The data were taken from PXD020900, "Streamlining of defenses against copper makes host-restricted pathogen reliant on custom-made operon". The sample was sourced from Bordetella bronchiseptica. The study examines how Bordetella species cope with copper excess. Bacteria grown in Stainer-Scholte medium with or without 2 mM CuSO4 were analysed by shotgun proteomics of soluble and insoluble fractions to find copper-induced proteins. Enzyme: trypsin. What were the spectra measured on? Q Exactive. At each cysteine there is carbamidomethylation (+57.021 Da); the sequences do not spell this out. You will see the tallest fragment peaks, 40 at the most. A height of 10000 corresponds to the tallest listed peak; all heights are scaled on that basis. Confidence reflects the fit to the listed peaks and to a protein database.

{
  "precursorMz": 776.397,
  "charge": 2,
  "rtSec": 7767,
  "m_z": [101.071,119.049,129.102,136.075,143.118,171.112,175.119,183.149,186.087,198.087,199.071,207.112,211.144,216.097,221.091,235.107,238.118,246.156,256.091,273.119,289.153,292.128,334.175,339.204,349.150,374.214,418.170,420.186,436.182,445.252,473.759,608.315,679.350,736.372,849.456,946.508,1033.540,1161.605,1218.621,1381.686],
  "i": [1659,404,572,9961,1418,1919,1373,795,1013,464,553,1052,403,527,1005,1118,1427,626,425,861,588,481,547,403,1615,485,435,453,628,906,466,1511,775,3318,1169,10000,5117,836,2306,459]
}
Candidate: VAYGQSPLGAYAQAR
Probability correct: 99%
Also possible: -
Modifications: none
Elemental formula: C69H106N20O21
Theoretical neutral mass: 1550.7841 Da
Share of listed intensity explained: 93%
Bonds covered: 13 of 14
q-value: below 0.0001
Protein: Oxidoreductase, zinc-binding dehydrogenase family protein (L490_1684, A0ABR4RC51)
Measured neutral mass: 1550.779 Da
Fragment ions:
y1	175.119
y2	246.156
y3	374.214
y4	445.252
y5	608.315
y6	679.350
y7	736.372
y8	849.456
y9	946.508
y9++	473.759
y10	1033.540
y11	1161.605
y12	1218.621
y13	1381.686
b2	171.112
b3	334.175
a2	143.118
PL-CO internal	183.149
GQ internal	186.087
QS-H2O internal	198.087
AY-CO internal	207.112
PL internal	211.144
QS internal	216.097
YG internal	221.091
AY internal	235.107
GQS internal	273.119
AYG internal	292.128
PLGA internal	339.204
YGQ internal	349.150
AYGQ internal	420.186
YGQS internal	436.182
immonium Q	101.071
immonium Y	136.075